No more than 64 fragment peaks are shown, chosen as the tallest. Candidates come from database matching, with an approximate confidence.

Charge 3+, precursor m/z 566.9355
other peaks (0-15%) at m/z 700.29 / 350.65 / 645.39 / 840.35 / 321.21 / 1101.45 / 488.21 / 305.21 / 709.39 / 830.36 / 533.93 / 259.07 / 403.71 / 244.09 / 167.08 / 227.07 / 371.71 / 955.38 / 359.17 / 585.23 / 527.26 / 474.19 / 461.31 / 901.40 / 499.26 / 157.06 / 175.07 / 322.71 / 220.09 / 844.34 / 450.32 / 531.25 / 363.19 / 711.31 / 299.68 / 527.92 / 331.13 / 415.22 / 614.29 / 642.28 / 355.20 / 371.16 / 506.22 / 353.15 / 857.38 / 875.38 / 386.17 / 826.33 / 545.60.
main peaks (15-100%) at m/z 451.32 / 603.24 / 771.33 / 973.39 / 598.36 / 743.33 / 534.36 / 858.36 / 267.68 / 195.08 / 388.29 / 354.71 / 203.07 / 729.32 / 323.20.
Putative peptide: [Acetyl]-SDSRDPASDQM[Oxidation]K[TMTpro]
How sure: 99%
Also possible: none
Mods: acetylation on the N-terminus, oxidation on M11 and a TMTpro tag on K12
Formula: C61[13C]7H112N18[15N]2O28S
Theoretical neutral mass: 1697.7851 Da
Error: -0.3 ppm
Intensity explained: 70%
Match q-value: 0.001
Protein match: Catalase (Cat, P24270)
Location: 2-13
Protein's organism: Mus musculus
Peak annotations:
- 175.07: internal DS-CO
- 203.07: internal DS
- 227.07: b2-H2O
- 244.09: internal DQ
- 267.68: y2-CH4SO++
- 299.68: y2++
- 305.21: intact tag
- 331.13: internal SDQ
- 350.65: b6++
- 355.20: y3-NH3++
- 359.17: internal DSR
- 371.16: internal DPAS
- 386.17: b7++
- 451.32: y1
- 474.19: internal DSRD
- 488.21: b4
- 534.36: y2-CH4SO
- 545.60: precursor-CH4SO+++
- 585.23: b5-H2O
- 598.36: y2
- 603.24: b5
- 700.29: b6
- 709.39: y3-NH3
- 743.33: a7
- 771.33: b7
- 830.36: a8
- 840.35: b8-H2O
- 858.36: b8
- 955.38: b9-H2O
- 973.39: b9
- 1101.45: b10

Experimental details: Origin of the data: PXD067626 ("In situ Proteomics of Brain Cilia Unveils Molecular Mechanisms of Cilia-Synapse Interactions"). The sample was sourced from Mus musculus. Experimental condition: extract: streptavidin-enriched biotinylated proteins; fraction: fraction 1. Proteins were digested with trypsin. Fragmentation | HCD.